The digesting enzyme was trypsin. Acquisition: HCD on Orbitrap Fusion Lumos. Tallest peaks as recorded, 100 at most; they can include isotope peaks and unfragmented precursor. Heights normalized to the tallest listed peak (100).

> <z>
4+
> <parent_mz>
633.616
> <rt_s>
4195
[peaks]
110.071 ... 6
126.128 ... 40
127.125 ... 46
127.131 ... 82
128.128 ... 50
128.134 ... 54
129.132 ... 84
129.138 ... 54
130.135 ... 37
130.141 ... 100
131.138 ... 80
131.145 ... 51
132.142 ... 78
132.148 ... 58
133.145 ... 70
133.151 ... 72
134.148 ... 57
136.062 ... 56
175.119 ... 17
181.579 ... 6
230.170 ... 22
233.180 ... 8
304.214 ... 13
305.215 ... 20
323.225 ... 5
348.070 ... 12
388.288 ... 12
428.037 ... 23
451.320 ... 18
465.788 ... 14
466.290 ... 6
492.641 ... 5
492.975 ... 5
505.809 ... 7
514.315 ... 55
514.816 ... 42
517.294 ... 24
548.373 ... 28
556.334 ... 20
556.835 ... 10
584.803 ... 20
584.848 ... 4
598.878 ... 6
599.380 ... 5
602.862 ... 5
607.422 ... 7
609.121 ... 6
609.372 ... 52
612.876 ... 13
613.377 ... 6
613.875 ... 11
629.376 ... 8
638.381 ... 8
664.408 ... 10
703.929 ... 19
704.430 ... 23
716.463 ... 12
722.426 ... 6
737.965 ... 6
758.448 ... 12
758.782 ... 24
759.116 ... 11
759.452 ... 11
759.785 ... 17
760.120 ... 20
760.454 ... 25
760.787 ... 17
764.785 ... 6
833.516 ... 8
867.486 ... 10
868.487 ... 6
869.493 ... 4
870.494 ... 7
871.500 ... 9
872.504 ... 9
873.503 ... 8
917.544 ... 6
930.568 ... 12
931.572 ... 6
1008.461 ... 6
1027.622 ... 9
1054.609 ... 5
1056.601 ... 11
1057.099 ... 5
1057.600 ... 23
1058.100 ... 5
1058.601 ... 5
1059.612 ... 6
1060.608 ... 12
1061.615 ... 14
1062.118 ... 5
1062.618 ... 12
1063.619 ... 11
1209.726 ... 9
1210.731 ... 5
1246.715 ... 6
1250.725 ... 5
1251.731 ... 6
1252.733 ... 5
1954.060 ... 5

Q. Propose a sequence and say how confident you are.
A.
1. [TMTpro]-GK[TMTpro]SETILS[Phospho]PPPEK[TMTpro]R	0.99

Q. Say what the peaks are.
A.
126.128	tag reporter
127.125	tag reporter
127.131	tag reporter
128.128	tag reporter
128.134	tag reporter
129.132	tag reporter
129.138	tag reporter
130.135	tag reporter
130.141	tag reporter
131.138	tag reporter
131.145	tag reporter
132.142	tag reporter
132.148	tag reporter
133.145	tag reporter
133.151	tag reporter
134.148	tag reporter
175.119	y1
304.214	y2++
305.215	whole tag
465.788	y5++
466.290	y5++ 13C
505.809	b4++
514.315	y6++
514.816	y6++ 13C
556.334	b5++
556.835	b5++ 13C
607.422	y2
609.121	p-H3PO4++++
612.876	b6++
613.377	b6++ 13C
703.929	b8-H3PO4++
704.430	b8-H3PO4++ 13C
833.516	y4
930.568	y5
931.572	y5 13C
1027.622	y6
1209.726	y8-H3PO4
1210.731	y8-H3PO4 13C

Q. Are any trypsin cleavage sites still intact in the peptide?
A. Missed cleavage count: 2; located after K2 and K13.